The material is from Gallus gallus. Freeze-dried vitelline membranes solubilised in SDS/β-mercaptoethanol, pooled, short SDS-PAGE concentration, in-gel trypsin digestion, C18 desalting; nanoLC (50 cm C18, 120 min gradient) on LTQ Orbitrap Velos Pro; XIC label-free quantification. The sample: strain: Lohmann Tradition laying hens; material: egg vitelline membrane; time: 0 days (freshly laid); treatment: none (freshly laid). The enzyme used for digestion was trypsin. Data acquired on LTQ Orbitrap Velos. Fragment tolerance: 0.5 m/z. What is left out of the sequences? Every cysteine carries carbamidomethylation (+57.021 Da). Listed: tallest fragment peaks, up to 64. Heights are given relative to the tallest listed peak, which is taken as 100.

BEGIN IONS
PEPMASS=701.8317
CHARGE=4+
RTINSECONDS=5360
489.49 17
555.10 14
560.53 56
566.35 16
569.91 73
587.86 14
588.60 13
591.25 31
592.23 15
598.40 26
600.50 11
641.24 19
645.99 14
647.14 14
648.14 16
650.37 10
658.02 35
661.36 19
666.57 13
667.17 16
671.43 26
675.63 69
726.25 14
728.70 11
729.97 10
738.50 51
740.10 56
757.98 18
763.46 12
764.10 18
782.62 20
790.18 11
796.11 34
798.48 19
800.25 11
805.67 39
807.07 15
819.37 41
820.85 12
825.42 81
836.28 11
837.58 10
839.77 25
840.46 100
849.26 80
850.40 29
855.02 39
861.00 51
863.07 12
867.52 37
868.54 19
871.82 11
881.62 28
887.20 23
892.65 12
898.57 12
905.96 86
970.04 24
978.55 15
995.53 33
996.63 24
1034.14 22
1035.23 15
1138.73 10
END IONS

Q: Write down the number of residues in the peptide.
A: 24 residues long.

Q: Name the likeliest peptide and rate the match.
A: SRNDFTTRGQSVEMSIQEFGNSWK
Reliability: 99%

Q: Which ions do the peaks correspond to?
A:
849.26 → b15++
675.63 → b12++
740.10 → b13++
738.50 → y6
805.67 → b14++
867.52 → y7
796.11 → b21+++
995.53 → y8
591.25 → y5
996.63 → y8 isotope
868.54 → y7 isotope
978.55 → b8
592.23 → y5 isotope
555.10 → y9++
728.70 → y12++

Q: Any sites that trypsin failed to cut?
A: No cut occurred after R2 and R8, so the count is 2.

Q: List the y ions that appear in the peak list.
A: y5, y6, y7, y8, y9 and y12.